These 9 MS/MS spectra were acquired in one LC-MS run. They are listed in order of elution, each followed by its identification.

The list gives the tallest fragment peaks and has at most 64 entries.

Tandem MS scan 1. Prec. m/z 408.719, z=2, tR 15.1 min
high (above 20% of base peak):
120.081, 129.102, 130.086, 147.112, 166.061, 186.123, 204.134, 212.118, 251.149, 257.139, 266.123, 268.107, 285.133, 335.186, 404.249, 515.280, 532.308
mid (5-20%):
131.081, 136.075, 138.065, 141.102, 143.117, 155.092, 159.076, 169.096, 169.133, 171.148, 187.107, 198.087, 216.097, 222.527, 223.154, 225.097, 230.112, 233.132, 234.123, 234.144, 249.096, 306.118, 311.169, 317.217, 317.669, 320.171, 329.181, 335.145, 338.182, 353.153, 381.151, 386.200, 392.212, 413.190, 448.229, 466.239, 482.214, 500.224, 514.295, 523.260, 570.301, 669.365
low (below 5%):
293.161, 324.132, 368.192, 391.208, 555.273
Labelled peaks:
- 147.11: y1+
- 204.13: y2+
- 317.22: y3+
- 404.25: y4+
- 532.31: y5+
- 669.37: y6+
- 335.19: y6++
- 285.13: b2+
- 413.19: b3+
- 500.22: b4+
- 129.10: y1-H2O+
- 130.09: y1-NH3+
- 186.12: y2-H2O+
- 187.11: y2-NH3+
- 514.30: y5-H2O+
- 515.28: y5-NH3+
- 482.21: b4-H2O+
- 257.14: a2+
- 198.09: internal-QS-H2O
- 216.10: internal-QS
- 266.12: internal-HQ
- 311.17: internal-QSI-H2O
- 329.18: internal-QSI
- 335.15: internal-HQS-H2O
- 353.15: internal-HQS
- 386.20: internal-QSIG
- 466.24: internal-HQSI
- 120.08: imm F
Likeliest peptide: FHQSIGK
Reliability: 0.99

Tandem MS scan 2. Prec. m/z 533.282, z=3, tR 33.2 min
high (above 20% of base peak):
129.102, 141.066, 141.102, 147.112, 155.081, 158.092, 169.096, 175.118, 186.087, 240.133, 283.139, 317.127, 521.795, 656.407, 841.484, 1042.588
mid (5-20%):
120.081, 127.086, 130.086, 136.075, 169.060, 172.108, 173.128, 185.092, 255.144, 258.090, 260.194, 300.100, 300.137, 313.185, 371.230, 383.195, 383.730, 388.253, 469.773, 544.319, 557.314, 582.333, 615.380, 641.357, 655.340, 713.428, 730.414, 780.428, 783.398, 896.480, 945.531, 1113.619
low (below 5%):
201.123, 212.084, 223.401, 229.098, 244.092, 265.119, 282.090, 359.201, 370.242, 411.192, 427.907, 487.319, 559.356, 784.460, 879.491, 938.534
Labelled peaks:
- 147.11: y1+
- 260.19: y2+
- 388.25: y3+
- 487.32: y4+
- 615.38: y5+
- 945.53: y8+
- 1042.59: y9+
- 521.80: y9++
- 1113.62: y10+
- 557.31: y10++
- 641.36: y12++
- 427.91: y12+++
- 186.09: b2+
- 317.13: b3+
- 129.10: y1-H2O+
- 130.09: y1-NH3+
- 370.24: y3-H2O+
- 371.23: y3-NH3+
- 169.06: b2-NH3+
- 300.10: b3-NH3+
- 158.09: a2+
- 240.13: internal-PAA
- 300.14: internal-AMP
- 313.19: internal-PSK
- 655.34: internal-PSKDQV
Likeliest peptide: NAMPAAPSKDQVQLK
Reliability: 0.99
Probably co-isolated: GAPGQPGTILR, 2+, precursor 533.80. Ions: y1+ 175.12, b4+ 283.14, y5+ 559.36, y6+ 656.41, y7+ 784.46, y8+ 841.48, y9+ 938.53

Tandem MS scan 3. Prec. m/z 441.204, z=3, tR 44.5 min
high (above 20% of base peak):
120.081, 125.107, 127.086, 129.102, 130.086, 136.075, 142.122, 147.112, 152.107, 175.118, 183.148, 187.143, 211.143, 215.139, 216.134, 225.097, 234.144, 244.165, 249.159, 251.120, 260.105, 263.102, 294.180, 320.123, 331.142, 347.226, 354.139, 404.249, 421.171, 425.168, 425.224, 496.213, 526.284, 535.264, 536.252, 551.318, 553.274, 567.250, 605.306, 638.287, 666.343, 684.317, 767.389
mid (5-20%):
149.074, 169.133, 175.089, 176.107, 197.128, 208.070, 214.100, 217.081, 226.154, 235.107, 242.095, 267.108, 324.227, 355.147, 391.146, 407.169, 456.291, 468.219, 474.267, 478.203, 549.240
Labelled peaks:
- 147.11: y1+
- 294.18: y2+
- 425.22: y3+
- 553.27: y4+
- 684.32: y5+
- 225.10: b2+
- 354.14: b3+
- 496.21: b5+
- 567.25: b6+
- 638.29: b7+
- 129.10: y1-H2O+
- 130.09: y1-NH3+
- 535.26: y4-H2O+
- 536.25: y4-NH3+
- 407.17: b4-H2O+
- 478.20: b5-H2O+
- 549.24: b6-H2O+
- 468.22: a5+
- 331.14: internal-AMQ
- 391.15: internal-MQM
- 120.08: imm F
Likeliest peptide: SHEAAAAMQMFK
Reliability: 0.99
Probably co-isolated: LTDFGLSK, 2+, precursor 440.74. Ions: b2+ 215.14, y2+ 234.14, y3+ 347.23, y4+ 404.25, y5+ 551.32, y6+ 666.34, y7+ 767.39

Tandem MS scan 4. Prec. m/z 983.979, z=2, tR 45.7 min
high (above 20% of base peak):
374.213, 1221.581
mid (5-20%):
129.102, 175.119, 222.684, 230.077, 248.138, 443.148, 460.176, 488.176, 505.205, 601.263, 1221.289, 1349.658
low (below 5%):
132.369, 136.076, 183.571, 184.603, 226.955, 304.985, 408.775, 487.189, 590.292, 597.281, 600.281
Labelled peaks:
- 175.12: y1+
- 374.21: y3+
- 1221.58: y12+
- 1349.66: y13+
- 505.21: b4+
- 487.19: b4-H2O+
- 488.18: b4-NH3+
- 600.28: b5-H2O+
- 601.26: b5-NH3+
- 248.14: a2+
- 230.08: internal-DN
- 136.08: imm Y
Likeliest peptide: QFDNLKPSGGYITGDQAR
Reliability: 0.90

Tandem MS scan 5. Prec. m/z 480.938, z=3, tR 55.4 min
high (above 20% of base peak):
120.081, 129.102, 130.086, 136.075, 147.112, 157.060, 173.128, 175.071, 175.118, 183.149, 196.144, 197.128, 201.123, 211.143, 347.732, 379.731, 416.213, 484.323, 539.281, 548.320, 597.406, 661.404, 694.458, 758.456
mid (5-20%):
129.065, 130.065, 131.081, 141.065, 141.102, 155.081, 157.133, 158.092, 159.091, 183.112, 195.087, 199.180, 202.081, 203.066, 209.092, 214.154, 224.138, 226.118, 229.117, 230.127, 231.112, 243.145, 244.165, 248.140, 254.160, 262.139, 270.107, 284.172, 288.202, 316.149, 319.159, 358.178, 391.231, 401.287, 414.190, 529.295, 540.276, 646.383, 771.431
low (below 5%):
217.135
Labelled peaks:
- 147.11: y1+
- 262.14: y2+
- 319.16: y3+
- 416.21: y4+
- 529.30: y5+
- 771.43: y7+
- 129.10: y1-H2O+
- 130.09: y1-NH3+
- 224.14: b2-H2O+
- 539.28: b5-H2O+
- 214.15: a2+
Likeliest peptide: QLSLDINKLPGDK
Reliability: 0.99

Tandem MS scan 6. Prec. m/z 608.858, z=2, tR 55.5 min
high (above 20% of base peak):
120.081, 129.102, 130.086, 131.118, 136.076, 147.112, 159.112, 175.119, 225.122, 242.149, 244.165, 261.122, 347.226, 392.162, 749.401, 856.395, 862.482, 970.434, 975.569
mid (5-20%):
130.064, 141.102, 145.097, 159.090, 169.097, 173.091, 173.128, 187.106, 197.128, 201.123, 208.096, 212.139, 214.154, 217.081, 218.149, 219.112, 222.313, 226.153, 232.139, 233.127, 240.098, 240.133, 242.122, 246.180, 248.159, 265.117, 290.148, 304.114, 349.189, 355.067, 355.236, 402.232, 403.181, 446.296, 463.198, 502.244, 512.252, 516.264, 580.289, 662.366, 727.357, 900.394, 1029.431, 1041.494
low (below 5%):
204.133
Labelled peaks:
- 147.11: y1+
- 248.16: y2+
- 347.23: y3+
- 446.30: y4+
- 662.37: y6+
- 749.40: y7+
- 862.48: y8+
- 975.57: y9+
- 242.15: b2+
- 355.24: b3+
- 129.10: y1-H2O+
- 130.09: y1-NH3+
- 225.12: b2-NH3+
- 214.15: a2+
- 304.11: internal-SSE
- 403.18: internal-SSEV
Likeliest peptide: LQLLSSEVVTK
Reliability: 0.99

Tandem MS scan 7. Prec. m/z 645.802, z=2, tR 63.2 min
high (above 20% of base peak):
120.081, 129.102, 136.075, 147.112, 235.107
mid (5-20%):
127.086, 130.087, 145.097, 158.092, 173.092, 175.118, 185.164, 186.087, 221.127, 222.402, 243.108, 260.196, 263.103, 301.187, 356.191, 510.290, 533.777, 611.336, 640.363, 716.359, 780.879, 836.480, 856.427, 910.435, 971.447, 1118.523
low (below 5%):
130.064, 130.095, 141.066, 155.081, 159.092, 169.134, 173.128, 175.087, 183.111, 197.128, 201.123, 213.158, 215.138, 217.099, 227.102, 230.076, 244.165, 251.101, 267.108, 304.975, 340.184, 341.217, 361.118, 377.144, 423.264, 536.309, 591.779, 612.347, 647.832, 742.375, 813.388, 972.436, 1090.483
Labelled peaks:
- 147.11: y1+
- 260.20: y2+
- 423.26: y3+
- 510.29: y4+
- 611.34: y5+
- 742.38: y6+
- 856.43: y7+
- 971.45: y8+
- 1118.52: y9+
- 173.09: b2+
- 129.10: y1-H2O+
- 130.09: y1-NH3+
- 155.08: b2-H2O+
- 145.10: a2+
- 230.08: internal-DN
- 235.11: internal-FD-CO
- 251.10: internal-SY
- 263.10: internal-FD
- 361.12: internal-DNM
- 377.14: internal-FDN
- 120.08: imm F
- 136.08: imm Y
Likeliest peptide: ATFDNMTSYLK
Reliability: 0.99
Probably co-isolated: NAGLVPVPELPGK, 2+, precursor 645.87. Ions: b2+ 186.09, b3+ 243.11, y3+ 301.19, b4+ 356.19, y6+ 640.36, y8+ 836.48

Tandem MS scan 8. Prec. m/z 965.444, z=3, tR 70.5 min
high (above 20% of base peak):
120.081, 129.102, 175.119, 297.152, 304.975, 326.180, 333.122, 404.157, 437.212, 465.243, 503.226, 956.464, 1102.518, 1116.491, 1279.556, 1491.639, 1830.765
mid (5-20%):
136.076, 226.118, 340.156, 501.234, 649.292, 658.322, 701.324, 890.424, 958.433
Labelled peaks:
- 175.12: y1+
- 501.23: y3+
- 701.32: y5+
- 958.43: y7+
- 1116.49: y9+
- 1279.56: y10+
- 1491.64: y12+
- 1830.77: y16+
- 333.12: b3+
- 404.16: b4+
- 503.23: b5+
- 340.16: b4-CH4SO+
- 226.12: internal-QP
- 297.15: internal-APAG
- 437.21: internal-PPGGQ
- 465.24: internal-PAPAGA
- 136.08: imm Y
Likeliest peptide: M[Oxidation]GQAVPAPAGAPPGGQPDYSAAWAEYYR
Reliability: 0.90

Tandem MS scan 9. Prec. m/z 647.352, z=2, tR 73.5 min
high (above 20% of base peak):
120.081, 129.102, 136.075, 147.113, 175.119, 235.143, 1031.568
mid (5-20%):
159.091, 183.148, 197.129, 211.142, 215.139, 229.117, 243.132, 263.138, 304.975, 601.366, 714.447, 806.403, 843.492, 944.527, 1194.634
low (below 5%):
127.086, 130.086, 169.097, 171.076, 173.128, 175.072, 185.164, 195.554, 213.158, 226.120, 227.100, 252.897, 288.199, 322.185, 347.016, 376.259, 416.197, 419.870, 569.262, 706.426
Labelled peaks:
- 175.12: y1+
- 288.20: y2+
- 601.37: y5+
- 714.45: y6+
- 843.49: y7+
- 944.53: y8+
- 1031.57: y9+
- 1194.63: y10+
- 263.14: b2+
- 235.14: a2+
- 215.14: internal-EL-CO
- 243.13: internal-EL
- 136.08: imm Y
Likeliest peptide: VYSTELAELIR
Reliability: 0.99

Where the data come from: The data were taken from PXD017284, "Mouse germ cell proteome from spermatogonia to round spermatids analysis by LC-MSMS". Sample from Mus musculus. The sample: material: male germ cells; fraction: fraction 3. Proteolysis was carried out with trypsin. Acquisition: HCD on Q Exactive HF.